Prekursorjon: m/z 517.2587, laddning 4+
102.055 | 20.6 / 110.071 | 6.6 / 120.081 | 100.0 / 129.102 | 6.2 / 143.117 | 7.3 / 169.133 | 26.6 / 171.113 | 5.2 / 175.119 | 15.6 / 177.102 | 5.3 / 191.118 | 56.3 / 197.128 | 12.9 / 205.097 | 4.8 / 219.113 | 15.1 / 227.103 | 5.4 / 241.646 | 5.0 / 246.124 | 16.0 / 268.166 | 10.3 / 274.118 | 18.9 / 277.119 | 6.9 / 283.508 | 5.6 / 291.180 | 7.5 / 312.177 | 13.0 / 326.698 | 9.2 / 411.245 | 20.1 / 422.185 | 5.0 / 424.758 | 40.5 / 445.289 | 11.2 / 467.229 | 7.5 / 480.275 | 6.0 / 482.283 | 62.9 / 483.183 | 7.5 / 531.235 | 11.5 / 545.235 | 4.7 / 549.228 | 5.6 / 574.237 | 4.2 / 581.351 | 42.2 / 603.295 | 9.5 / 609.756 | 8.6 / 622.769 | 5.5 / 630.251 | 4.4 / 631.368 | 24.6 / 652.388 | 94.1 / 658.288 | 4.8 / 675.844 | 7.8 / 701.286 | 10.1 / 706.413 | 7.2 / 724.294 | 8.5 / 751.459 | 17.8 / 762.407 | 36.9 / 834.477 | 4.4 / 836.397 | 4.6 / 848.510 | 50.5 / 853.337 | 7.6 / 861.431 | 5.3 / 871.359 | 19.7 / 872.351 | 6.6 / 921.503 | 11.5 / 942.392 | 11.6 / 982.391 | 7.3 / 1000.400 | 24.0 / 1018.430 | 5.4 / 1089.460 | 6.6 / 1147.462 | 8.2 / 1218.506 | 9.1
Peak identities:
y1 +R	175.119
y2 +H	312.177
y3 +V	411.245
y4 +A	482.283
y4++	241.646
y5 +V	581.351
y5++	291.180
y6 +A	652.388
y6++	326.698
y7 +V	751.459
y8 +P	848.510
y8++	424.758
y8+++	283.508
b2 +AF	219.113
b6	701.286
b9 +PSG	942.392
b10 +F	1089.460
b10++	545.235
b11 +E	1218.506
b11++	609.756
b12++ +P	658.288
y9-H2O++	480.275
a2	191.118
int VA-CO	143.117
int PV-CO	169.133
int VA	171.113
int GF-CO	177.102
int PV	197.128
int GF	205.097
int EP	227.103
int PVA	268.166
int FE	277.119
int EEHS	483.183
imm. E	102.055
imm. H	110.071
imm. F	120.081
Top candidate: AFEEHSPSGFEPVAVAVHR
Assignment confidence: 0.99
Mods: none | Formula: C93H136N26O28 | Share of listed intensity explained: 71% | Bond coverage: 12 of 18 | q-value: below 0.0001 | Source protein: Cytochrome B561 (Amuc_2130, B2UPR1) | Taxon: Akkermansia muciniphila | Order taken from the database: A1-F2, E3-S6, P7-G9

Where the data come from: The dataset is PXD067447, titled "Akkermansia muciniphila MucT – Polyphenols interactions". The biological source of the sample is Akkermansia muciniphila ATCC BAA-835. The sample: strain: MucT (ATCC BAA-835); material: cells; medium: basal medium; treatment: vehicle control; time: 21 h. Proteolytic enzyme: trypsin. Instrument: Orbitrap Exploris 480, HCD.